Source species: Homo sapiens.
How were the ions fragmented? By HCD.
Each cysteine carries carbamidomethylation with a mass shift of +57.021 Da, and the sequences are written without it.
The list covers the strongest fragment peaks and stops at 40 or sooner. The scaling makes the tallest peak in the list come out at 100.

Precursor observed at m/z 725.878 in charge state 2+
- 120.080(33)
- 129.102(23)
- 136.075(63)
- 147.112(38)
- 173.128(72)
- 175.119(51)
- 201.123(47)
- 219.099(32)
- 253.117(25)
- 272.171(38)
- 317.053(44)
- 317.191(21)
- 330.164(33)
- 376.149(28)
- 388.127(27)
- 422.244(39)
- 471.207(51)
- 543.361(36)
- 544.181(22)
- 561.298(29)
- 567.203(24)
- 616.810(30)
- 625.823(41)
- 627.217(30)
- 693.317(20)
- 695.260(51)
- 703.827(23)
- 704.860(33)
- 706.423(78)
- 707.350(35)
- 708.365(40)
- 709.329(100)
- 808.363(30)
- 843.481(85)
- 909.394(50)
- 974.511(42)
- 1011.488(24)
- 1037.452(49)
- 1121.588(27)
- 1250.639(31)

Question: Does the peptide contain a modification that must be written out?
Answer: No, nothing to report.

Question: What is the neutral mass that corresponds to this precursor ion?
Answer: From (m/z − 1.00728) × 2 we get 1449.741 Da.

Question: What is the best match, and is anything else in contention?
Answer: TVEFMHYIIAAR (very high)

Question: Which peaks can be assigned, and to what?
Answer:
175.119: y1
317.191: y3
543.361: y5
706.423: y6
843.481: y7
422.244: y7++
974.511: y8
1121.588: y9
561.298: y9++
1250.639: y10
625.823: y10++
201.123: b2
330.164: b3
616.810: y10-H2O++
173.128: a2
120.080: imm. F
136.075: imm. Y

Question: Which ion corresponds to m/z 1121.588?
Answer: The annotation at m/z 1121.588 is y9, which stands for the last 9 residues (FMHYIIAAR), charge 1+.

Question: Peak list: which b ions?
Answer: b2 and b3.

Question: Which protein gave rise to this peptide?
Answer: Pescadillo homolog (PES1, O00541), residues 165 to 176.